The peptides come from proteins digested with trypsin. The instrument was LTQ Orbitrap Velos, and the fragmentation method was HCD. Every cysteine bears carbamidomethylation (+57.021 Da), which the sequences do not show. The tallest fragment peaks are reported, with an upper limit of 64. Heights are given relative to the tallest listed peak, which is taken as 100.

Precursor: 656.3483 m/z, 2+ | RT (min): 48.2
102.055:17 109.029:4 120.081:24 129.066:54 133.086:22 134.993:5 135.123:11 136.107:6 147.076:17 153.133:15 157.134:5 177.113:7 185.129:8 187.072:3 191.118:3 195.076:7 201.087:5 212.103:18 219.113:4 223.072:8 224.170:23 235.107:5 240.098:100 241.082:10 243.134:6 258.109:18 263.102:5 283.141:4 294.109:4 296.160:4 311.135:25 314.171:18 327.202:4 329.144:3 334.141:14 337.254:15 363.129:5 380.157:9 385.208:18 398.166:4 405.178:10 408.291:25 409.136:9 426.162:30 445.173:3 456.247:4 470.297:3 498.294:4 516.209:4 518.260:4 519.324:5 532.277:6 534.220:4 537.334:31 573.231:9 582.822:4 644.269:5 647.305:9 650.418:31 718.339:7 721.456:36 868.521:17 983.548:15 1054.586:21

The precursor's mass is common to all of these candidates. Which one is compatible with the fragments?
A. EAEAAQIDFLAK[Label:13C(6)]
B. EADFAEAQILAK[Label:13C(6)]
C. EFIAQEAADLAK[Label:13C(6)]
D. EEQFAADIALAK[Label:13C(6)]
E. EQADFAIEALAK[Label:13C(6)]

Candidate E. How many b and y ions does each candidate match? 4 for A, 5 for B, 4 for C, 5 for D and 12 for E.

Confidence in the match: fairly high
Ion assignments:
240.098 b2-H2O
721.456 y7
650.418 y6
537.334 y5
426.162 b4-H2O
311.135 b3-H2O
408.291 y4
120.081 F immonium
224.170 y2
1054.586 y10
314.171 internal-AIE
258.109 b2
385.208 internal-AIEA
868.521 y8
102.055 a1
983.548 y9
337.254 y3
153.133 y1
334.141 internal-ADF
135.123 y1-H2O
405.178 internal-ADFA
241.082 b2-NH3
573.231 b5-H2O
185.129 internal-AI
136.107 y1-NH3
243.134 internal-IE
235.107 internal-DF-CO
157.134 internal-AI-CO
201.087 internal-EA
263.102 internal-DF
519.324 y5-H2O
644.269 b6-H2O
296.160 internal-AIE-H2O
219.113 internal-FA
582.822 y11-H2O++
191.118 internal-FA-CO
187.072 internal-AD
329.144 b3